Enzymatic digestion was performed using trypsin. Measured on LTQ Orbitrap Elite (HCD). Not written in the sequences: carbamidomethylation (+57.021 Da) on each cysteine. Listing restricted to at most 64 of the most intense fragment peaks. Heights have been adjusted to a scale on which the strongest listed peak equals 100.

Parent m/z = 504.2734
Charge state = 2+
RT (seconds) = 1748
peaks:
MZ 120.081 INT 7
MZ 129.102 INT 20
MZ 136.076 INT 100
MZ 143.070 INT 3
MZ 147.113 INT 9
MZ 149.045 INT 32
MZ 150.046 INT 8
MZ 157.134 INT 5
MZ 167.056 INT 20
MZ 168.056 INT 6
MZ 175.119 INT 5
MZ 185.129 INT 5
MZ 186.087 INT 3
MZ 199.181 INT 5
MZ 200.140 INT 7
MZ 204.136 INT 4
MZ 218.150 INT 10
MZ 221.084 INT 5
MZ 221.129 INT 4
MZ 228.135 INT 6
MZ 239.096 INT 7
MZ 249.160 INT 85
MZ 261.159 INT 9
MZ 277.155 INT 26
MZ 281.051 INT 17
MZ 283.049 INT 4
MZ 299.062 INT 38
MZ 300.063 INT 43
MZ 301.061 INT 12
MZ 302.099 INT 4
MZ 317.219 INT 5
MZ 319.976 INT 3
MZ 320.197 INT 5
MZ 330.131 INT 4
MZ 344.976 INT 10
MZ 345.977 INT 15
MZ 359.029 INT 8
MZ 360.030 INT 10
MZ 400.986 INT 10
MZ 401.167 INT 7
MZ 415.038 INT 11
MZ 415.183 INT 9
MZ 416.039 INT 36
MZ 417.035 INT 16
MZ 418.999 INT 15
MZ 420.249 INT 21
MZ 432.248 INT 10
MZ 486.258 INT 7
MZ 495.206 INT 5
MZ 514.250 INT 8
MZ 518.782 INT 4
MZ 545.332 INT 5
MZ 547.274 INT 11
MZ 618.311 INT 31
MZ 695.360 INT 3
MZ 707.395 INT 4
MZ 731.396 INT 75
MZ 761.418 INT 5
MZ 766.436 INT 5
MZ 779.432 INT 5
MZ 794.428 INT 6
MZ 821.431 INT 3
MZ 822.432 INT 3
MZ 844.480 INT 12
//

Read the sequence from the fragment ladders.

Precursor (2+) at m/z 504.2734: neutral mass 1006.532 Da.

y ladder (C-terminus first), start = water + proton (19.018):
y1 147.113: +128.095 = K
y2 218.150: +71.037 = A
y3 317.219: +99.069 = V
y4 432.248: +115.029 = D
y5 547.274: +115.026 = a mass that would fit D
y6 618.311: +71.037 = A
y7 731.396: +113.085 = L/I
y8 844.480: +113.084 = L/I
The whole peptide (MH+) lies 163.06 above the last y ion, matching Y

Reading, N- to C-terminus: YLLA(115.026 Da)DVAK (unresolved stretches are given as masses). L = Leu or Ile.

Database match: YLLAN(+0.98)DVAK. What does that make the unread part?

- N(+0.98): calculated 115.027, observed 115.026
Total: 1006.534 Da calculated, 1006.532 Da from the precursor.

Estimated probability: 99%
Peaks accounted for: 129.102: y1-H2O, 136.076: imm(Y), 147.113: y1, 157.134: internal LA-CO, 185.129: internal LA, 200.140: y2-H2O, 218.150: y2, 249.160: a2, 277.155: b2, 302.099: internal AN(+0.98)D, 317.219: y3, 330.131: internal N(+0.98)DV, 401.167: internal AN(+0.98)DV, 415.183: internal LAN(+0.98)D, 432.248: y4, 547.274: y5, 618.311: y6, 731.396: y7, 844.480: y8